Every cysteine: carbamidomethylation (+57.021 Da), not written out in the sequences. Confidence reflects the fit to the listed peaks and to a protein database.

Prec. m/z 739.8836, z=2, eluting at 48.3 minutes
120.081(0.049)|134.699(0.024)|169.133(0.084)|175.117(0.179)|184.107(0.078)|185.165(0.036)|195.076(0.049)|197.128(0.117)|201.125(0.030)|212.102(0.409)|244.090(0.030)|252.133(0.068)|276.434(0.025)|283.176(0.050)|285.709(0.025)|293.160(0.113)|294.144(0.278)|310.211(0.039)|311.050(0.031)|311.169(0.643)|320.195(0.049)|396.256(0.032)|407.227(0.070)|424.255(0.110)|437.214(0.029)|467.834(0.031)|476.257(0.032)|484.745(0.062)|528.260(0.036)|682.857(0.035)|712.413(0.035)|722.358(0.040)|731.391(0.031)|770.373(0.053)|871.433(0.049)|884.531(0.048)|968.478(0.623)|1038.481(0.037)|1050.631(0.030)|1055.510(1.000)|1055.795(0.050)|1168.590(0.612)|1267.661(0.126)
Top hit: NPVISPTGYIFDR - near certain
Modifications: none | Formula: C68H103N17O20 | Calculated monoisotopic mass: 1477.7565 Da | Matched intensity: 89% | Species: Caenorhabditis elegans | Neutral mass: 1477.753 Da | Residues whose order the peaks leave open: G8-I10, F11-D12
Identified fragments:
mz,ion
175.117,y1+
437.214,y3+
770.373,y6+
871.433,y7+
968.478,y8+
484.745,y8++
1055.510,y9+
528.260,y9++
1168.590,y10+
1267.661,y11+
682.857,y12++
212.102,b2+
311.169,b3+
424.255,b4+
1038.481,y9-NH3+
195.076,b2-NH3+
293.160,b3-H2O+
294.144,b3-NH3+
407.227,b4-NH3+
184.107,a2+
283.176,a3+
396.256,a4+
169.133,internal PV-CO
197.128,internal PV
310.211,internal PVI
120.081,immonium F

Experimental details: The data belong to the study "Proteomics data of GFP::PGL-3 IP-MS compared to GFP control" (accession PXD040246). Species: Caenorhabditis elegans. Experimental condition: material: embryos; treatment: heat stress (26 °C); extract: GFP-Trap immunoprecipitation. Protease: trypsin. The instrument was Orbitrap Exploris 480, and the fragmentation method was HCD.